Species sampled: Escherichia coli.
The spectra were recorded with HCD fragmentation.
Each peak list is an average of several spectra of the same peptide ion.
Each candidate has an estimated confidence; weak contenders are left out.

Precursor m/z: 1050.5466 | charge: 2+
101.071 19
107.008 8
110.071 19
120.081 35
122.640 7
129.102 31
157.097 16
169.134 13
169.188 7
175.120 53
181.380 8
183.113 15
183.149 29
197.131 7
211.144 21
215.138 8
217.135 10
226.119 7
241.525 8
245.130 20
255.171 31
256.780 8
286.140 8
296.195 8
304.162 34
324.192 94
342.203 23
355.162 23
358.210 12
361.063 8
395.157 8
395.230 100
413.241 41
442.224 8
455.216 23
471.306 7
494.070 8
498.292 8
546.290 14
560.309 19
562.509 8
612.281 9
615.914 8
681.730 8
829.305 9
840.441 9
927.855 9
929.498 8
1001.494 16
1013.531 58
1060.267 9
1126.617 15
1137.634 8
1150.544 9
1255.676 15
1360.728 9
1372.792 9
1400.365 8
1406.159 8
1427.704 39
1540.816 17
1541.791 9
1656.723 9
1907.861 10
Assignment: [Formyl]-ILSAFIGDEIPQEILEER
Assignment confidence: 99%
Alternative assignments: n/a
Modifications: formylation on the N-terminus; Elemental formula: C94H150N22O32; Calculated mass: 2099.0787 Da; Intensity explained: 60%; From protein: Threonine synthase (thrC, P00934); Position in protein: 58-75; Taxon: Escherichia coli; Order not fixed by the main ion series: I1-L2, G7-E9, P11-I14, L15-E16
Peak annotations: 395.23 -> b4-H2O, 324.19 -> b3-H2O, 1013.53 -> y8, 175.12 -> y1, 413.24 -> b4, 1427.70 -> y12, 120.08 -> F immonium, 304.16 -> y2, 255.17 -> b2, 183.15 -> internal IP-CO, 355.16 -> internal PQE, 455.22 -> internal DEIP, 342.20 -> b3, 211.14 -> internal IP, 101.07 -> Q immonium, 560.31 -> b5, 1126.62 -> y9, 546.29 -> y4, 286.14 -> internal IGD, 226.12 -> internal PQ